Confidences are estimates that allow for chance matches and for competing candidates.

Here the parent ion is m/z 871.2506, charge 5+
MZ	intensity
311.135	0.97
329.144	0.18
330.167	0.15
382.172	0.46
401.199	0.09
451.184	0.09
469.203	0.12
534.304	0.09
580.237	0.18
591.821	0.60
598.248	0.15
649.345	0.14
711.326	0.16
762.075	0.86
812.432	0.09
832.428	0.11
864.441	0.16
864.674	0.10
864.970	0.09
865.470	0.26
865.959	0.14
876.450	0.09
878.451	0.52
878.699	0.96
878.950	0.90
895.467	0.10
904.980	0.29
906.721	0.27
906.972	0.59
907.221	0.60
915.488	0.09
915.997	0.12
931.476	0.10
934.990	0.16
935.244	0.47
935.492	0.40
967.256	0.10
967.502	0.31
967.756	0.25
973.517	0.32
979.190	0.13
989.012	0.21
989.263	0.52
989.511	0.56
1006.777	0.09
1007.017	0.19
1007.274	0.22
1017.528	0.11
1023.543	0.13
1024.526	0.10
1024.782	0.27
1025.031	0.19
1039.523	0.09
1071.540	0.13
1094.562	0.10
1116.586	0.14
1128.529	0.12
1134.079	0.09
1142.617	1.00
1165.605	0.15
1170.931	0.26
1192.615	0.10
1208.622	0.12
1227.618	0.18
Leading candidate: EQAASELIGQLYDHITEAVPQLHGEVLLDDRTHLTIGNR
Estimated confidence: 90%
Other candidates: none in contention
Modifications: none | Formula: C189H303N55O63 | Matched intensity: 38% | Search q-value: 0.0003 | Source protein: Probable proline--tRNA ligase, mitochondrial (PARS2, Q7L3T8) | Protein positions: 383-421
Identified fragments: y9 2+ (534.30), y10 2+ (591.82), y11 2+ (649.35), y16 2+ (904.98), y17 2+ (973.52), y20 2+ (1142.62), y20 3+ (762.08), y24 3+ (895.47), y28 3+ (1071.54), y31 3+ (1170.93), y32 3+ (1208.62), b3 (329.14), y10-NH3 (1165.61), y20-NH3 2+ (1134.08), b3-H2O (311.14), b4-H2O (382.17), b5-H2O (469.20), b6-H2O (598.25), b7-H2O (711.33), b16-H2O 2+ (876.45), internal SEL (330.17), internal ASEL (401.20)

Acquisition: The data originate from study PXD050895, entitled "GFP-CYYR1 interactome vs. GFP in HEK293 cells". The sample derives from Homo sapiens. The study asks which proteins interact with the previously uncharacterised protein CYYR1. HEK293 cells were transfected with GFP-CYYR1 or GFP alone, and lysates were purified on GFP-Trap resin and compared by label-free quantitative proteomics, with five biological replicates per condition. Sample details: strain: HEK293; material: cell lysate; extract: GFP-Trap affinity pull-down. Digested with trypsin. MS2 spectra: HCD, acquired on Q Exactive HF-X.